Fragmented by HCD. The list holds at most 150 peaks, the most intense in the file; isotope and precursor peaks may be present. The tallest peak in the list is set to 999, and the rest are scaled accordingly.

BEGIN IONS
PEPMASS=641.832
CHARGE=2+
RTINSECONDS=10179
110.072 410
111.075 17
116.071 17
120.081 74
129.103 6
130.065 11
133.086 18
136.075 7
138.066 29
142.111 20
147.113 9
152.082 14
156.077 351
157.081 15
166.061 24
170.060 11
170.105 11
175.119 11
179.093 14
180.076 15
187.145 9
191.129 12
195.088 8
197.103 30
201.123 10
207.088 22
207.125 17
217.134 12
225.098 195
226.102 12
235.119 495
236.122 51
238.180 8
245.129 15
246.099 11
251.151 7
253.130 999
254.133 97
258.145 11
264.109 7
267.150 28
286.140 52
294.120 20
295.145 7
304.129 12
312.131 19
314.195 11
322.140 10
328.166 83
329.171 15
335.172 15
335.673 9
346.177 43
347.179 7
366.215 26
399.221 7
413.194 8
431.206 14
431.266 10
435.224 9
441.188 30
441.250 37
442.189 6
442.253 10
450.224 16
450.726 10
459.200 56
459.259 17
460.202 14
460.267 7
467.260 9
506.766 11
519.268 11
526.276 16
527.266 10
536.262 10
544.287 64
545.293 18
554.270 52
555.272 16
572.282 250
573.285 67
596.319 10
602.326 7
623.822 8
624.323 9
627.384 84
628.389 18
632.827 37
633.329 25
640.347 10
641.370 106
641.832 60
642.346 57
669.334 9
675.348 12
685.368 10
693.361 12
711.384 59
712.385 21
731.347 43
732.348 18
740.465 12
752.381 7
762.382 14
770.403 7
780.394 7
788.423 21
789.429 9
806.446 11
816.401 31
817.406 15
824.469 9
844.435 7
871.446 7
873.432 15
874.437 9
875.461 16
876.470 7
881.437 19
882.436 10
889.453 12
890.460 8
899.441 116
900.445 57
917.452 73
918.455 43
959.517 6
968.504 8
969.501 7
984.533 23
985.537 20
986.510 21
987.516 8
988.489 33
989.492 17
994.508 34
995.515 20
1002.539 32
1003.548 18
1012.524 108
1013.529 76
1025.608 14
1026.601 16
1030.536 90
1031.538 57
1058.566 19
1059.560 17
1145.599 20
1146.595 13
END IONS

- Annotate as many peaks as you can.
  imm H (110.072); imm H iso1 (111.075); imm F (120.081); y1-H2O (138.066); y1 (156.077); y1 iso1 (157.081); a2 (197.103); b2-H2O (207.088); internal PF-CO (217.134); b2 (225.098); b2 iso1 (226.102); y2-H2O (235.119); y2-H2O iso1 (236.122); internal PF (245.129); y2 (253.130); y2 iso1 (254.133); b3-H2O (294.120); internal SSF-H2O (304.129); b3 (312.131); internal SSF (322.140); internal PFT-H2O (328.166); internal PFT-H2O iso1 (329.171); b6 2+ (335.172); b6 2+ iso1 (335.673); internal PFT (346.177); internal PFT iso1 (347.179); y3 (366.215); a4 (431.206); internal SSFL (435.224); b4-H2O (441.188); b4-H2O iso1 (442.189); b8-H2O 2+ (450.224); b8-H2O 2+ iso1 (450.726); b4 (459.200); internal LPFT (459.259); b4 iso1 (460.202); internal LPFT iso1 (460.267); y4 (467.260); b9-H2O 2+ (506.766); a5 (544.287); a5 iso1 (545.293); b5-H2O (554.270); b5-H2O iso1 (555.272); b5 (572.282); b5 iso1 (573.285); y5-H2O (596.319); parent-H2O 2+ (632.827); parent-H2O 2+ iso1 (633.329); parent 2+ (641.832); b6 (669.334); y6 (711.384); y6 iso1 (712.385); b7 (816.401); b7 iso1 (817.406); y7 (824.469); a8 (889.453); a8 iso1 (890.460); b8-H2O (899.441); b8-H2O iso1 (900.445); b8 (917.452); b8 iso1 (918.455); a9 (1002.539); a9 iso1 (1003.548); b9-H2O (1012.524); b9-H2O iso1 (1013.529); b9 (1030.536); b9 iso1 (1031.538); y9 (1058.566); y9 iso1 (1059.560); y10 (1145.599); y10 iso1 (1146.595)

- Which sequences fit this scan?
  HSSFLPFTIPH, 0.99

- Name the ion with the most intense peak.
  That's y2 at m/z 253.130, in other words the last 2 residues (PH), charge 1+.

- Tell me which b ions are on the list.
  b2, b3, b4, b5, b6, b7, b8 and b9.

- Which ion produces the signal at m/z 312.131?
  For m/z 312.131, the assignment is b3: the first 3 residues (HSS), charge 1+.

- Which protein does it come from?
  Cytochrome P450 1A2 (CYP1A2, P05177), residues 378 to 388.